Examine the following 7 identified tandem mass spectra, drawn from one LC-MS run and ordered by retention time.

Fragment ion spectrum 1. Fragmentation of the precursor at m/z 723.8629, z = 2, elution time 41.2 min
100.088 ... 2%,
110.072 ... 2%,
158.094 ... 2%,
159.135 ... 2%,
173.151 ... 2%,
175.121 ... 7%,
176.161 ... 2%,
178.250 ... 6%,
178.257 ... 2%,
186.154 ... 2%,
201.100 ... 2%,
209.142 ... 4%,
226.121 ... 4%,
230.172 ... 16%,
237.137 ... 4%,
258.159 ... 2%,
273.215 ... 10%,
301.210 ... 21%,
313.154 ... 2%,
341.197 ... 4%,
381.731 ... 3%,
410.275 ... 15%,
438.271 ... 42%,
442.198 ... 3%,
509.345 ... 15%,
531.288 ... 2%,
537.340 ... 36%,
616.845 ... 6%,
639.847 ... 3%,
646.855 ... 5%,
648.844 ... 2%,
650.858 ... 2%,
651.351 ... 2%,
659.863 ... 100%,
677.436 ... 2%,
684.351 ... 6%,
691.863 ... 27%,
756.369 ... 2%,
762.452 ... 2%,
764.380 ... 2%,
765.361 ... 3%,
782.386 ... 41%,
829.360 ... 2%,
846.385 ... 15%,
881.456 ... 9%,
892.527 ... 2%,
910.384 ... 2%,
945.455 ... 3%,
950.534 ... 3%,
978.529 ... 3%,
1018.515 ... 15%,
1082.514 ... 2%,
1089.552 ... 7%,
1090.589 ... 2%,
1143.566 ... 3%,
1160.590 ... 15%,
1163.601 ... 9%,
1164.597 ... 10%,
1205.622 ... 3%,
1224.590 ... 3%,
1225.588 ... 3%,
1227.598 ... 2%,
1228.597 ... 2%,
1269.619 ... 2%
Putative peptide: [+229.1629]-AHVPQSEM[+15.9949]M[+15.9949]R (prob. 99%)
Modified residues: a TMT 6/10/11-plex tag on the N-terminus, oxidation on M8 and oxidation on M9 | Molecular formula: C56[13C]4H100N17[15N]O19S2
Fragment annotation: 175.121 = y1, 910.384 = y7, 301.210 = b1, 438.271 = b2, 537.340 = b3, 762.452 = b5, 381.731 = b5++, 978.529 = b7, 158.094 = y1-NH3, 258.159 = y2-CH4SO, 846.385 = y7-CH4SO, 945.455 = y8-CH4SO, 1082.514 = y9-CH4SO, 273.215 = a1, 410.275 = a2, 509.345 = a3, 950.534 = a7, 691.863 = precursor-CH4SO++, 313.154 = internal PQS, 442.198 = internal PQSE, 110.072 = imm H, 230.172 = whole tag

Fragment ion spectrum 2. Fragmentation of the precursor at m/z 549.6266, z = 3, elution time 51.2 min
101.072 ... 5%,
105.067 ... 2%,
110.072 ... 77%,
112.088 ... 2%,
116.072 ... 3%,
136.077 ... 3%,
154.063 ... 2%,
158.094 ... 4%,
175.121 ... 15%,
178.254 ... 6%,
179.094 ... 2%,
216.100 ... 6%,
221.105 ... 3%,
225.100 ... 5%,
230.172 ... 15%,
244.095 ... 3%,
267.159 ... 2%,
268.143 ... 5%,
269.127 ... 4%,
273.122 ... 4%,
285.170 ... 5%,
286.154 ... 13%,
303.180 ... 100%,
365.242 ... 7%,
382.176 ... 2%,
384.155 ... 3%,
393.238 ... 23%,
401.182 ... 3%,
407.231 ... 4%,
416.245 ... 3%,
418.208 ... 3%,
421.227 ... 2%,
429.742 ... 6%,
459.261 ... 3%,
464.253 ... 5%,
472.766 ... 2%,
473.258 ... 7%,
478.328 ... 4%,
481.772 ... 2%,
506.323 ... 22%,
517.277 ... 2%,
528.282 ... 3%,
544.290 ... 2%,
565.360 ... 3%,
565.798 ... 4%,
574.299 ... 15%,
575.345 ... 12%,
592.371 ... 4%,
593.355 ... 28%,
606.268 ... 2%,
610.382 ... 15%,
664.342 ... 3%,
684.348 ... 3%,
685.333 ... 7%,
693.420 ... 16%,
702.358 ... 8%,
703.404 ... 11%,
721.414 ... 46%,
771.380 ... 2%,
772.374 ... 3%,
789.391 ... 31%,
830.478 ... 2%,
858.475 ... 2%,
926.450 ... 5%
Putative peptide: [+229.1629]-YLSQHSQGVDQR (prob. 99%)
Modified residues: a TMT 6/10/11-plex tag on the N-terminus | Molecular formula: C67[13C]4H112N21[15N]O23
Fragment annotation: 175.121 = y1, 303.180 = y2, 418.208 = y3, 517.277 = y4, 574.299 = y5, 702.358 = y6, 789.391 = y7, 926.450 = y8, 393.238 = b1, 506.323 = b2, 593.355 = b3, 721.414 = b4, 858.475 = b5, 429.742 = b5++, 473.258 = b6++, 565.798 = b8++, 158.094 = y1-NH3, 285.170 = y2-H2O, 286.154 = y2-NH3, 401.182 = y3-NH3, 684.348 = y6-H2O, 685.333 = y6-NH3, 771.380 = y7-H2O, 575.345 = b3-H2O, 703.404 = b4-H2O, 421.227 = b5-NH3++, 464.253 = b6-H2O++, 528.282 = b7-H2O++, 365.242 = a1, 478.328 = a2, 565.360 = a3, 693.420 = a4, 830.478 = a5, 216.100 = internal SQ, 225.100 = internal HS, 244.095 = internal DQ, 273.122 = internal SQG, 101.072 = imm Q, 110.072 = imm H, 112.088 = imm R-NH3, 136.077 = imm Y, 230.172 = whole tag

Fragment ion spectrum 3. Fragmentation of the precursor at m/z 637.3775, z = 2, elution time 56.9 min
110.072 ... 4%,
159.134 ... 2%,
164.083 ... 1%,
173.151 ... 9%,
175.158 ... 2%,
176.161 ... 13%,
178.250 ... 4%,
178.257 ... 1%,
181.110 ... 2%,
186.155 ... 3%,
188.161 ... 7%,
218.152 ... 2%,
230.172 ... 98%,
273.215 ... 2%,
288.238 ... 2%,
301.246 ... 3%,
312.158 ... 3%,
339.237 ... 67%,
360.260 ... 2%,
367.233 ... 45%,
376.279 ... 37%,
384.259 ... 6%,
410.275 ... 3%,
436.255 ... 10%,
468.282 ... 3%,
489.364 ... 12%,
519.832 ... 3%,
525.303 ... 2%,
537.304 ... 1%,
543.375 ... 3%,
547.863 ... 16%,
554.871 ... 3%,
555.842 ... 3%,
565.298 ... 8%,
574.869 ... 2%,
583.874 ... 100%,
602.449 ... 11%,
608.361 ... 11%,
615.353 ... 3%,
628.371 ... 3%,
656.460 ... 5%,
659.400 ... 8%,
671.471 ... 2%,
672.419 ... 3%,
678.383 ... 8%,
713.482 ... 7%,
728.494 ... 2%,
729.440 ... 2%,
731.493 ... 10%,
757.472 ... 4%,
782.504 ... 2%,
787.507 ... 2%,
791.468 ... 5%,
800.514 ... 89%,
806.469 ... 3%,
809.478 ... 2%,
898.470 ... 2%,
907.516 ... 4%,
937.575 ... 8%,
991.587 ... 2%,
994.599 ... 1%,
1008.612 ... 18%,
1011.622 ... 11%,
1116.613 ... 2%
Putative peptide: [+229.1629]-HTFPADK[+229.1629] (prob. 95%)
Modified residues: a TMT 6/10/11-plex tag on the N-terminus and a TMT 6/10/11-plex tag on K7 | Molecular formula: C53[13C]8H94N12[15N]2O15
Fragment annotation: 376.279 = y1, 659.400 = y4, 806.469 = y5, 907.516 = y6, 367.233 = b1, 468.282 = b2, 615.353 = b3, 898.470 = b6, 339.237 = a1, 628.371 = precursor-H2O++, 110.072 = imm H, 230.172 = whole tag

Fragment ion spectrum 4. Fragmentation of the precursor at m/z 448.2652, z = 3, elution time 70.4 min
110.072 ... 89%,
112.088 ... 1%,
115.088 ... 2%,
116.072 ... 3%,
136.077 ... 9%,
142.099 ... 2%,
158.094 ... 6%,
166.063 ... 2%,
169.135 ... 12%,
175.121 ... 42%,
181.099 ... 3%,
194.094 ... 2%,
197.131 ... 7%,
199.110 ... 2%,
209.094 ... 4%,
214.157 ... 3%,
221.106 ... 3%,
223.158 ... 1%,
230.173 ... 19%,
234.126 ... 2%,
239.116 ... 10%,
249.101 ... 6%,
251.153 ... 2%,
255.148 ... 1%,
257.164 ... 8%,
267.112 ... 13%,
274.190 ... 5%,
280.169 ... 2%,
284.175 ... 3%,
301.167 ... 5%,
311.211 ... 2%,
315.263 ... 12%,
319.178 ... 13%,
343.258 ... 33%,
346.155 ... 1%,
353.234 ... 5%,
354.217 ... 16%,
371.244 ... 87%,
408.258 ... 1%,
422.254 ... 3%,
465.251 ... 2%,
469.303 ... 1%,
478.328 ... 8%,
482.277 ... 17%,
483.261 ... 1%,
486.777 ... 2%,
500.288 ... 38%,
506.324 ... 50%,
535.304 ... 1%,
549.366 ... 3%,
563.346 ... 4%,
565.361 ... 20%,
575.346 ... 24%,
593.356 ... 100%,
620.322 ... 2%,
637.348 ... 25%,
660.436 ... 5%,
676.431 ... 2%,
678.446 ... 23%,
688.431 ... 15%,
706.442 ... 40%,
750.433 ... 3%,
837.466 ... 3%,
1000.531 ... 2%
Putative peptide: [+229.1629]-LYSLHEPVR (prob. 99%)
Modified residues: a TMT 6/10/11-plex tag on the N-terminus | Molecular formula: C59[13C]4H100N15[15N]O16
Fragment annotation: 175.121 = y1, 274.190 = y2, 371.244 = y3, 500.288 = y4, 637.348 = y5, 319.178 = y5++, 750.433 = y6, 837.466 = y7, 1000.531 = y8, 343.258 = b1, 506.324 = b2, 593.356 = b3, 706.442 = b4, 422.254 = b5++, 486.777 = b6++, 535.304 = b7++, 158.094 = y1-NH3, 257.164 = y2-NH3, 353.234 = y3-H2O, 354.217 = y3-NH3, 482.277 = y4-H2O, 483.261 = y4-NH3, 620.322 = y5-NH3, 575.346 = b3-H2O, 688.431 = b4-H2O, 315.263 = a1, 478.328 = a2, 565.361 = a3, 678.446 = a4, 169.135 = internal PV-CO, 197.131 = internal PV, 223.158 = internal LH-CO, 239.116 = internal HE-CO, 249.101 = internal HE-H2O, 251.153 = internal LH, 267.112 = internal HE, 110.072 = imm H, 112.088 = imm R-NH3, 136.077 = imm Y, 230.173 = whole tag

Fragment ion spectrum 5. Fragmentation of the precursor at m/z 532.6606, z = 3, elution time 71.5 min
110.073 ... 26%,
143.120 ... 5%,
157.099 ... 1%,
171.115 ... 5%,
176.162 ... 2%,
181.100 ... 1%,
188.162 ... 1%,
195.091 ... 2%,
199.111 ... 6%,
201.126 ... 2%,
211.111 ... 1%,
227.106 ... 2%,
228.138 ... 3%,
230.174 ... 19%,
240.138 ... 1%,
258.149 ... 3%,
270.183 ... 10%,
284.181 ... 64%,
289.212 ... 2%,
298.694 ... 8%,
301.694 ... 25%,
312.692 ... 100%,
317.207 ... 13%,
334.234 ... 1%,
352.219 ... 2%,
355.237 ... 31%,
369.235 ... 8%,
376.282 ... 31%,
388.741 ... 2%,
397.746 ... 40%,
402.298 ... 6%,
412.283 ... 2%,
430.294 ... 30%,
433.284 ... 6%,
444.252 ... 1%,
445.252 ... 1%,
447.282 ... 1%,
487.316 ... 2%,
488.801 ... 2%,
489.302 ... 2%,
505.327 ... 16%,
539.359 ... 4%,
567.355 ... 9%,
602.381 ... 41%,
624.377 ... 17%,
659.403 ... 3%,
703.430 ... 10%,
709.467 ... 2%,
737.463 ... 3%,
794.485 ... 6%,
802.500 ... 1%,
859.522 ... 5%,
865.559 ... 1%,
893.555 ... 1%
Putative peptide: [+229.1629]-SLHGIGVTPEK[+229.1629] (prob. 99%)
Modified residues: a TMT 6/10/11-plex tag on the N-terminus and a TMT 6/10/11-plex tag on K11 | Molecular formula: C66[13C]8H124N16[15N]2O20
Fragment annotation: 376.282 = y1, 505.327 = y2, 602.381 = y3, 301.694 = y3++, 703.430 = y4, 352.219 = y4++, 802.500 = y5, 859.522 = y6, 317.207 = b1, 430.294 = b2, 567.355 = b3, 284.181 = b3++, 624.377 = b4, 312.692 = b4++, 737.463 = b5, 369.235 = b5++, 794.485 = b6, 397.746 = b6++, 893.555 = b7, 447.282 = b7++, 487.316 = y2-H2O, 412.283 = b2-H2O, 388.741 = b6-H2O++, 488.801 = b8-H2O++, 289.212 = a1, 402.298 = a2, 539.359 = a3, 709.467 = a5, 865.559 = a7, 143.120 = internal GI-CO, 157.099 = internal GV, 171.115 = internal GI, 181.100 = internal TP-H2O, 195.091 = internal HG, 199.111 = internal TP, 201.126 = internal VT, 227.106 = internal PE, 228.138 = internal GIG, 240.138 = internal GVT-H2O, 258.149 = internal GVT, 270.183 = internal IGV, 110.073 = imm H, 230.174 = whole tag, 489.302 = b8-H2O++ isotope

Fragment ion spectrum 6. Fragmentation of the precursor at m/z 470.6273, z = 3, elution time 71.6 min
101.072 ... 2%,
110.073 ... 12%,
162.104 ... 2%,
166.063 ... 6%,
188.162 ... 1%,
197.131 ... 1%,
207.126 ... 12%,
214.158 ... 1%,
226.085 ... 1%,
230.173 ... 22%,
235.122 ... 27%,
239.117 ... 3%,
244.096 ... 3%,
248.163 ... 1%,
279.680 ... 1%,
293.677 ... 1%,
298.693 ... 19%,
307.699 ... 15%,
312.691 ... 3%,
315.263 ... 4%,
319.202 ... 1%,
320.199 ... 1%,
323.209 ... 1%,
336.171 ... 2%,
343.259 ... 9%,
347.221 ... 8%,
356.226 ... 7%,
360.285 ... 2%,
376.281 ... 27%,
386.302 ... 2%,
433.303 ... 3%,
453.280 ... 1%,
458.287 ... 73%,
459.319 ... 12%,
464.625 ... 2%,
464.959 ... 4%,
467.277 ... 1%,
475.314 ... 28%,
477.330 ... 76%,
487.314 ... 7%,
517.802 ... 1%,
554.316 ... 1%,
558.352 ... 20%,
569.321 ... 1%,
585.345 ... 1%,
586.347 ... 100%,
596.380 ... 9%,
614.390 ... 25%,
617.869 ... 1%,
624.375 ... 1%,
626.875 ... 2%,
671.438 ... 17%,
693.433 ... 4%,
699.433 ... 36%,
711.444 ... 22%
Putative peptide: [+229.1629]-LDQLPHTK[+229.1629] (prob. 99%)
Modified residues: a TMT 6/10/11-plex tag on the N-terminus and a TMT 6/10/11-plex tag on K8 | Molecular formula: C58[13C]8H110N14[15N]2O17
Fragment annotation: 376.281 = y1, 477.330 = y2, 614.390 = y3, 307.699 = y3++, 711.444 = y4, 356.226 = y4++, 343.259 = b1, 458.287 = b2, 586.347 = b3, 699.433 = b4, 467.277 = b6++, 517.802 = b7++, 459.319 = y2-H2O, 596.380 = y3-H2O, 298.693 = y3-H2O++, 693.433 = y4-H2O, 347.221 = y4-H2O++, 569.321 = b3-NH3, 315.263 = a1, 558.352 = a3, 671.438 = a4, 464.625 = precursor-H2O+++, 207.126 = internal PH-CO, 235.122 = internal PH, 239.117 = internal HT, 244.096 = internal DQ, 336.171 = internal PHT, 101.072 = imm Q, 110.073 = imm H, 230.173 = whole tag

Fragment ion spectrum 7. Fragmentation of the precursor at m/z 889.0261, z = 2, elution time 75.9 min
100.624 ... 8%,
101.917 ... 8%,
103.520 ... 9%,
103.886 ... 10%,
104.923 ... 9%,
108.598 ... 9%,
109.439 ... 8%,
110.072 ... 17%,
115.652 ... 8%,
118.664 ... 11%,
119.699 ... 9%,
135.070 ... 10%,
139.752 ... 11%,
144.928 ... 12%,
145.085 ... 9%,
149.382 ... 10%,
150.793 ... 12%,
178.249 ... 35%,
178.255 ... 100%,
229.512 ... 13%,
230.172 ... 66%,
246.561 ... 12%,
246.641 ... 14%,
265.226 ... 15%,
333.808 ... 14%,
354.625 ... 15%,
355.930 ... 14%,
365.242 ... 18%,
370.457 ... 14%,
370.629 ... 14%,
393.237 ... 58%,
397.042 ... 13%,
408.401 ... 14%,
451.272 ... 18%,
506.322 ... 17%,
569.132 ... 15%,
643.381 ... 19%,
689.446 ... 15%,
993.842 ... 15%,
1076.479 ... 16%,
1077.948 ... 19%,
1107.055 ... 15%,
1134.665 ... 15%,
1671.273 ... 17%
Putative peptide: [+229.1629]-YIHSTASVLAEK[+229.1629] (prob. 90%)
Modified residues: a TMT 6/10/11-plex tag on the N-terminus and a TMT 6/10/11-plex tag on K12 | Molecular formula: C75[13C]8H135N17[15N]2O23
Fragment annotation: 689.446 = y4, 1134.665 = y9, 393.237 = b1, 506.322 = b2, 643.381 = b3, 365.242 = a1, 110.072 = imm H, 230.172 = whole tag

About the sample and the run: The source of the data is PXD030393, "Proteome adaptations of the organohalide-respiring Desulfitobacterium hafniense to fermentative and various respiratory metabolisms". The biological source of the sample is Desulfitobacterium hafniense DCB-2. Sample conditions: strain: DCB-2; material: cells; extract: OFF-Gel peptide fraction; fraction: 09. Proteins were cut into peptides with trypsin. Fragmentation: HCD; instrument: Orbitrap Fusion Lumos.